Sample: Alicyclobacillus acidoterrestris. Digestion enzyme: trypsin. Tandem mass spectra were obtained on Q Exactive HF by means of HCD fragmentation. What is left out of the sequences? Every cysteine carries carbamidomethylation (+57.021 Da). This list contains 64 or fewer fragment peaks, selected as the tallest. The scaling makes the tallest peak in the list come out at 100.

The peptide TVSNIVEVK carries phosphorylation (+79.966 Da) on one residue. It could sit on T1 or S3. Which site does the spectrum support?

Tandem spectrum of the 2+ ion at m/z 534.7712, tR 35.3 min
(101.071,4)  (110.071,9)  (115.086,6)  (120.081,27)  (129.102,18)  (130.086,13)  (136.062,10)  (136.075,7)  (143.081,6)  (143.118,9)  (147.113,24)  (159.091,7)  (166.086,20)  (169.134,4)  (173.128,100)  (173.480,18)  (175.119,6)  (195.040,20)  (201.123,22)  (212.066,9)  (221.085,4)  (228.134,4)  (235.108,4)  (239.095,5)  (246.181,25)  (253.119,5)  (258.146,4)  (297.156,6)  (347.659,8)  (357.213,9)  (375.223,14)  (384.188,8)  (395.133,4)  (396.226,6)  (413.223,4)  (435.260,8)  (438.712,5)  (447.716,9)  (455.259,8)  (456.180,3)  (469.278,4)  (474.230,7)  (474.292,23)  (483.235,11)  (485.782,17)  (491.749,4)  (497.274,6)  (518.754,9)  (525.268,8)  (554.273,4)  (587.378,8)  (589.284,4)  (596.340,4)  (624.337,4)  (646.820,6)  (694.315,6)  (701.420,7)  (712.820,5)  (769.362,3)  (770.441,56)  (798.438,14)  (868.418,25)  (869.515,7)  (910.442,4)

Localized to S3: TVS(ph)NIVEVK. Ion evidence (b2 at 201.123 and y7 at 868.418) fits S3, not T1.

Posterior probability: 99%
Fragment annotation: a2 at 173.128; y7-98 at 770.441; y7 at 868.418; y2 at 246.181; y1 at 147.113; y4 at 474.292; b2 at 201.123; y1-18 at 129.102; p-98^2 at 485.782; y3 at 375.223; y1-17 at 130.086; y3-18 at 357.213; y5 at 587.378; y8-98^2 at 435.260; b4-98 at 384.188; y8-98 at 869.515; y6 at 701.420; b6 at 694.315; b5-98 at 497.274; internal S(ph)NI at 395.133; internal NI at 228.134; b6-98 at 596.340